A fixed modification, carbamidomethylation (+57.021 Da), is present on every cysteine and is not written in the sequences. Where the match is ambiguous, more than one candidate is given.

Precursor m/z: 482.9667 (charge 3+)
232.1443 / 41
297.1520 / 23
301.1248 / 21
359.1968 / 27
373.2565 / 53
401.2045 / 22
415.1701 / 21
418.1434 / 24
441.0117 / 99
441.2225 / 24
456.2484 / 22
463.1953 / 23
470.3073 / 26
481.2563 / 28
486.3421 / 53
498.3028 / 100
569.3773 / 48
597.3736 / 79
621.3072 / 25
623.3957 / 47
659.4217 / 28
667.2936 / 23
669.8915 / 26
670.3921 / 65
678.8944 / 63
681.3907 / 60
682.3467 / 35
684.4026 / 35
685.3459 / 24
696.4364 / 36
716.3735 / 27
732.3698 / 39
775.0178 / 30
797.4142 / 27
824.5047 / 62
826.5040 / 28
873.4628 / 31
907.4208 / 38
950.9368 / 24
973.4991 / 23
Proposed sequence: RLVEVVQHIVVR
Probability correct: 0.99
Modified residues: none; Molecular formula: C65H115N21O16; Monoisotopic mass: 1445.8831 Da; Share of listed intensity explained: 34%; Cleavages seen: 6 of 11; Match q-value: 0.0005; Protein: DNA-directed RNA polymerase subunit beta'' (rpoC2, P56764); Residues: 205-216; Precursor neutral mass: 1445.878 Da; Stretches of unproven order: R1-E4, V10-R12
Fragment ions: 373.2565 y_3, 486.3421 y_4, 623.3957 y_5, 498.3028 b_4, 597.3736 b_5, 696.4364 b_6, 824.5047 b_7, 470.3073 a_4, 569.3773 a_5, 456.2484 internal EVVQ

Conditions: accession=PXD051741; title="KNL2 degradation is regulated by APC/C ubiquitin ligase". Species of origin: Arabidopsis thaliana. GS-tagged KNL2 was affinity-purified on IgG magnetic beads from PSB-D cell extracts, separated by SDS-PAGE, and the gel lanes were sliced and digested in-gel with trypsin. Peptides were run on a C18 nanoLC coupled to a maXis plus UHR-QTOF with DDA and CID. Sample details: extract: IgG bead affinity purification, in-gel tryptic digest. The proteins underwent trypsin digestion. These spectra were measured on maXis.